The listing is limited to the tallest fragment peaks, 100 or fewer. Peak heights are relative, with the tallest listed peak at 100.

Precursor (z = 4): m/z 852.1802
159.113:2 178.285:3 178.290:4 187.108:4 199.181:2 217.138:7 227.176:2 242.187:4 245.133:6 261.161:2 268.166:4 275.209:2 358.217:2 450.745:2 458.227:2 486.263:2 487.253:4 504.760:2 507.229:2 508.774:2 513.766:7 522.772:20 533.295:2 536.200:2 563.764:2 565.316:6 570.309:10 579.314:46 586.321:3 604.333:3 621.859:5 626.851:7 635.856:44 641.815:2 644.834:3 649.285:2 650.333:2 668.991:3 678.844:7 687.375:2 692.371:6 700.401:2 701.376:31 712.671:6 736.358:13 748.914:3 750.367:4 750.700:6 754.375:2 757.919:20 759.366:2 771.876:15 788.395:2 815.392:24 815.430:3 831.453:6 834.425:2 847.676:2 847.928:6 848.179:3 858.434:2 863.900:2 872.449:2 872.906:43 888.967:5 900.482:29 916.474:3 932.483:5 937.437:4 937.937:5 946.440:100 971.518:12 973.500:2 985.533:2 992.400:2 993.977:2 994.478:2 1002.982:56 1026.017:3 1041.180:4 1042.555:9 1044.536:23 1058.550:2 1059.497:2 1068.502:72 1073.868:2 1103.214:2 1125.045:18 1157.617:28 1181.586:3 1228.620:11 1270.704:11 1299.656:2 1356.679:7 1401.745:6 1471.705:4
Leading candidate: VSVGDKTQTGALIMIFDSADGAADAAPAQAEEKK, probability 0.99
Mods: none | Molecular formula: C145H237N39O53S | Theoretical neutral mass: 3404.6770 Da | Error: +4.3 ppm | Explained intensity: 91% | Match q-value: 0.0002 | Residues the ladder does not order: V1-S2, V3-D5, A23-D24, P27-Q29
Peak identities: [(159.11, "a2"), (187.11, "b2"), (199.18, "int LI-CO"), (217.14, "int IM-CO"), (227.18, "int LI"), (245.13, "int IM"), (261.16, "int IF"), (268.17, "b3-H2O"), (275.21, "y2"), (358.22, "int LIM"), (450.75, "y8++"), (458.23, "b5"), (486.26, "y9++"), (487.25, "b10++"), (507.23, "int MIFD"), (513.77, "b11-H2O++"), (522.77, "b11++"), (533.30, "y4"), (570.31, "b12-H2O++"), (579.31, "b12++"), (586.32, "b6"), (604.33, "y5"), (626.85, "b13-H2O++"), (635.86, "b13++"), (641.82, "y13-NH3++"), (650.33, "y13++"), (668.99, "y20+++"), (678.84, "y14++"), (687.38, "b7"), (692.37, "b14-H2O++"), (701.38, "b14++"), (712.67, "y21+++"), (736.36, "y15++"), (748.91, "b15-H2O++"), (750.37, "y22+++"), (750.70, "y22+++ isotope"), (757.92, "b15++"), (771.88, "y16++"), (815.39, "y17++"), (815.43, "b8"), (831.45, "b16++"), (847.68, "parent-H2O++++"), (847.93, "parent-NH3++++"), (848.18, "parent-NH3++++ isotope"), (863.90, "y18-H2O++"), (872.91, "y18++"), (888.97, "b17++"), (900.48, "y8"), (916.47, "b9"), (932.48, "b18++"), (937.44, "y19-H2O++"), (937.94, "y19-H2O++ isotope"), (946.44, "y19++"), (971.52, "y9"), (973.50, "b10"), (993.98, "y20-H2O++"), (994.48, "y20-NH3++"), (1002.98, "y20++"), (1042.56, "y10"), (1044.54, "b11"), (1059.50, "y21-H2O++"), (1068.50, "y21++"), (1073.87, "y32+++"), (1157.62, "b12"), (1181.59, "y23++"), (1228.62, "y12"), (1270.70, "b13"), (1299.66, "y13"), (1356.68, "y14"), (1401.75, "b14"), (1471.71, "y15")]

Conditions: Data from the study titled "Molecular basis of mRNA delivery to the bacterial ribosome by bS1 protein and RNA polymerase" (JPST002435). Source organism: Escherichia coli. Recorded for this sample: fraction: peptide SEC fraction 6. Proteins were digested with trypsin. For these measurements the instrument was Orbitrap Fusion Lumos and fragmentation was done by HCD.